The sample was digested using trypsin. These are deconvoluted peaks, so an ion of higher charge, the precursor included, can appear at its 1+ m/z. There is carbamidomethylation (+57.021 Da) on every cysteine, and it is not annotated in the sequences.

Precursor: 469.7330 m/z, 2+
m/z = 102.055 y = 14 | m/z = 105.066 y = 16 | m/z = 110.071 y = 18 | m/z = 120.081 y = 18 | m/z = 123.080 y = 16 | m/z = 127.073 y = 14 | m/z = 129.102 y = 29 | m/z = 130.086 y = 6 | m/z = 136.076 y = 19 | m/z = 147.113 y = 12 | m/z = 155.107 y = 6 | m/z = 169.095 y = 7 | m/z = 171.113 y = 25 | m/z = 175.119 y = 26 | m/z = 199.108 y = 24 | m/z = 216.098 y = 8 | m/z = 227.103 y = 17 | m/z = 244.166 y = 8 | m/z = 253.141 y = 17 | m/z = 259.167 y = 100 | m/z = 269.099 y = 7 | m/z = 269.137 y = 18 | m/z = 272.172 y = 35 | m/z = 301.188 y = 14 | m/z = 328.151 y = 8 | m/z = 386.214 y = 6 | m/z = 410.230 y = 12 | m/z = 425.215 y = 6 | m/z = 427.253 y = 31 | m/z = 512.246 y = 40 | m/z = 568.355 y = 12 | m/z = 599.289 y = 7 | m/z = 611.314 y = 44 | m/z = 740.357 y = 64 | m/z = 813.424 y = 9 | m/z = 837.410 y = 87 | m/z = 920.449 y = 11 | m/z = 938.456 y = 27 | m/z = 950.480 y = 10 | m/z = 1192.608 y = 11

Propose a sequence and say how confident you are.
TPEVSSYR
How sure: very high, 99%

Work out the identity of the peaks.
102.055 = immonium E | 136.076 = immonium Y | 171.113 = a2 | 175.119 = y1 | 199.108 = b2 | 328.151 = b3 | 425.215 = y3 | 512.246 = y4 | 611.314 = y5 | 740.357 = y6 | 837.410 = y7 | 938.456 = precursor

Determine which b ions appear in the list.
b2 and b3.

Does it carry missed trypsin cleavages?
Zero missed sites.